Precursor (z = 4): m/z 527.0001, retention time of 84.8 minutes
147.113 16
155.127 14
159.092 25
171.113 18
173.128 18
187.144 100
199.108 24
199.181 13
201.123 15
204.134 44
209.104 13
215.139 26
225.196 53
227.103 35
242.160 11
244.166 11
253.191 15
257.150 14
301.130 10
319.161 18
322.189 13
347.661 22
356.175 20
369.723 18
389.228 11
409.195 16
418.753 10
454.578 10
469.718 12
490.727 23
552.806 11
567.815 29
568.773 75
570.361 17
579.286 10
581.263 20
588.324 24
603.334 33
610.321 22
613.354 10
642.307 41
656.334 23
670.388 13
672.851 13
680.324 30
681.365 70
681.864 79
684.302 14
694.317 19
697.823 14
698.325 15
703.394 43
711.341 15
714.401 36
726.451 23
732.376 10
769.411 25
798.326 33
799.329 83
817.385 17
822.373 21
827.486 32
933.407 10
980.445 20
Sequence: LAHEQDQFGVYHVFDDGK
Reliability: 0.99
Elemental formula: C95H133N25O30
Error: +3.0 ppm
Explained intensity: 26%
Bonds covered: 11 of 17
From protein: Phosphatidylinositol-3-phosphatase SAC1 (Sac1, Q9W0I6)
Taxon: Drosophila melanogaster
Measured neutral mass: 2103.971 Da
Annotation:
147.113 16 y1
155.127 14 unassigned
159.092 25 unassigned
171.113 18 unassigned
173.128 18 unassigned
187.144 100 unassigned
199.108 24 unassigned
199.181 13 unassigned
201.123 15 unassigned
204.134 44 y2
209.104 13 unassigned
215.139 26 unassigned
225.196 53 unassigned
227.103 35 unassigned
242.160 11 unassigned
244.166 11 unassigned
253.191 15 unassigned
257.150 14 unassigned
301.130 10 unassigned
319.161 18 y3
322.189 13 b3
347.661 22 b6(2+)
356.175 20 unassigned
369.723 18 unassigned
389.228 11 unassigned
409.195 16 y7(2+)
418.753 10 unassigned
454.578 10 unassigned
469.718 12 unassigned
490.727 23 y8(2+)
552.806 11 unassigned
567.815 29 unassigned
568.773 75 y10(2+)
570.361 17 unassigned
579.286 10 b5
581.263 20 unassigned
588.324 24 unassigned
603.334 33 unassigned
610.321 22 unassigned
613.354 10 unassigned
642.307 41 y11(2+)
656.334 23 unassigned
670.388 13 unassigned
672.851 13 unassigned
680.324 30 y6
681.365 70 unassigned
681.864 79 unassigned
684.302 14 unassigned
694.317 19 b6
697.823 14 y12-NH3(2+)
698.325 15 y12-NH3(2+) M+1
703.394 43 unassigned
711.341 15 unassigned
714.401 36 unassigned
726.451 23 unassigned
732.376 10 unassigned
769.411 25 unassigned
798.326 33 unassigned
799.329 83 unassigned
817.385 17 y7
822.373 21 b7
827.486 32 unassigned
933.407 10 unassigned
980.445 20 y8

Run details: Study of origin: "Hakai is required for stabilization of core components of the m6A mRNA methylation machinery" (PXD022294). The sample was taken from Drosophila melanogaster. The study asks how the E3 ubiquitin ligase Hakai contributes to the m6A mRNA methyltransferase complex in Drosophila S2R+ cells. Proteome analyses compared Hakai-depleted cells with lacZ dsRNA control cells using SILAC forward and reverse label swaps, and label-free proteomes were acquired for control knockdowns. The sample: strain: S2R+; material: cells; silac mix: Hakai knockdown (heavy) vs lacZ control knockdown (light), forward. The digesting enzyme was trypsin. Precursors were fragmented using HCD; instrument: Q Exactive Plus.